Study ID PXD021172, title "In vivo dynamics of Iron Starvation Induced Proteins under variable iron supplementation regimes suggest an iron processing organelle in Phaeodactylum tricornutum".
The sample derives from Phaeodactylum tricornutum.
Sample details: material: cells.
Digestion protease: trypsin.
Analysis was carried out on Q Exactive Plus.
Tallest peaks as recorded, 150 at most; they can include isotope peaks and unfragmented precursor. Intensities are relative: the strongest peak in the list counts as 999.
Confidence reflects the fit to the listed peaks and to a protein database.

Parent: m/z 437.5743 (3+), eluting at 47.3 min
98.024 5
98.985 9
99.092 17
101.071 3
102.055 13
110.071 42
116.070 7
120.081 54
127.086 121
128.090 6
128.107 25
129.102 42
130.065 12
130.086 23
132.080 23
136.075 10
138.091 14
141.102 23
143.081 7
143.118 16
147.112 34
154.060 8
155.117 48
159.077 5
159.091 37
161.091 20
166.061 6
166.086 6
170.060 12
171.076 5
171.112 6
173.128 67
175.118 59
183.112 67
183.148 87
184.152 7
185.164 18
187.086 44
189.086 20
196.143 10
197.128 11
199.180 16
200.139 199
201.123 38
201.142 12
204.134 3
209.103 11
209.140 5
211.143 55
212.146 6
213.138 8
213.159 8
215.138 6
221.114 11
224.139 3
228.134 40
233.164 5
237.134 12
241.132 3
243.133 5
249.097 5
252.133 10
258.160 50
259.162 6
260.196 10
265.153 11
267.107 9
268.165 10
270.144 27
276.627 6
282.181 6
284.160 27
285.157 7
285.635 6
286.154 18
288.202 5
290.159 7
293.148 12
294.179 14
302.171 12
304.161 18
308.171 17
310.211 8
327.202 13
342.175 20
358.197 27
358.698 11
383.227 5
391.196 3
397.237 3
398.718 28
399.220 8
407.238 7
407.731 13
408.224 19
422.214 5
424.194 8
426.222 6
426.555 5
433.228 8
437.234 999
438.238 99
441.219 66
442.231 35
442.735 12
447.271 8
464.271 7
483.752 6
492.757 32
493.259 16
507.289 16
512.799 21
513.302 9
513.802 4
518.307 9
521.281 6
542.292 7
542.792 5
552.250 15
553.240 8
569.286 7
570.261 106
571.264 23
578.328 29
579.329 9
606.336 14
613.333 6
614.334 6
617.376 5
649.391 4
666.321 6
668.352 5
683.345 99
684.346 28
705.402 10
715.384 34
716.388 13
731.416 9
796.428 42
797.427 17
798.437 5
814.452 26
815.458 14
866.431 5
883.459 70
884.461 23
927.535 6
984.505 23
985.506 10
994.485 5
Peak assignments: 175.118 [y1] | 304.161 [y2] | 441.219 [y3] | 221.114 [y3++] | 570.261 [y4] | 285.635 [y4++] | 683.345 [y5] | 342.175 [y5++] | 796.428 [y6] | 398.718 [y6++] | 883.459 [y7] | 442.231 [y7++] | 984.505 [y8] | 492.757 [y8++] | 542.292 [y9++] | 228.134 [b2] | 327.202 [b3] | 424.194 [y3-NH3] | 552.250 [y4-H2O] | 553.240 [y4-NH3] | 276.627 [y4-H2O++] | 666.321 [y5-NH3] | 866.431 [y7-NH3] | 433.228 [y7-H2O++] | 483.752 [y8-H2O++] | 200.139 [a2] | 284.160 [internal TSL-H2O] | 302.171 [internal TSL] | 102.055 [imm(E)] | 110.071 [imm(H)] | 201.142 [a2 13C] | 399.220 [y6++ 13C] | 442.735 [y7++ 13C] | 493.259 [y8++ 13C] | 542.792 [y9++ 13C] | 571.264 [y4 13C] | 684.346 [y5 13C] | 797.427 [y6 13C] | 798.437 [y6 13C2] | 884.461 [y7 13C] | 985.506 [y8 13C]
Candidate sequences: {"NLVTSLIEHER": "99%"}
Modified residues: none
Molecular formula: C56H95N17O19
Theoretical neutral mass: 1309.6990 Da
Explained intensity: 30%
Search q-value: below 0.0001
From protein: 50S ribosomal protein L17 (PTTT1_LOCUS13283, A0A8J9SSD4)
Location: 23-33
Order not fixed by the main ion series: N1-L2